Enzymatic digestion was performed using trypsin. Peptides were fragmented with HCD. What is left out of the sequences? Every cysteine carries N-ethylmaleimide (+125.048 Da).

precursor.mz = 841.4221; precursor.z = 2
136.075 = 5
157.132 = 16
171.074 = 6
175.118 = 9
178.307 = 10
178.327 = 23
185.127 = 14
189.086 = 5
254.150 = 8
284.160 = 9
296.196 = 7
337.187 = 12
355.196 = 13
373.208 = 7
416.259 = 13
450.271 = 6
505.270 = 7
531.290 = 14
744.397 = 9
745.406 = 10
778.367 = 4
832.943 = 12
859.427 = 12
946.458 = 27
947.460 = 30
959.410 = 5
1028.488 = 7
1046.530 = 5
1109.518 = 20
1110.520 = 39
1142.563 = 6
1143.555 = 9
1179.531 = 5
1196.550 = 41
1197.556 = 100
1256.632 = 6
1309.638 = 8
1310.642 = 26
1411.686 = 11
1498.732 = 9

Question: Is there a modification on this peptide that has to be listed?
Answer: No, none to report.

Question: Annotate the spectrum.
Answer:
y1 +R	175.118
y3 +LQ	416.259
y4 +D	531.290
y6 +NV	744.397
y7 +D	859.427
y8 +S	946.458
y9 +Y	1109.518
y10 +S	1196.550
y11 +L	1309.638
b2 +AL	185.127
b4 +ST	373.208
y10-NH3	1179.531
b3-H2O	254.150
b4-H2O	355.196
a2	157.132
imm Y	136.075
y8 13C	947.460

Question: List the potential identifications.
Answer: ALSTLSYSDNVDLQR
Posterior probability: 99%
Alternatives: n/a

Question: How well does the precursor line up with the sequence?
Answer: Theoretical m/z 841.4232; mass error -1.3 ppm.

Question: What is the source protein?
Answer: Vacuolar protein 8 (RHTO0S_33e00584g, A0A061BIJ2, Rhodotorula toruloides), residues 52 to 66; number of other genes with the same peptide: 2.

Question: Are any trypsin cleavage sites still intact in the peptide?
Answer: None present.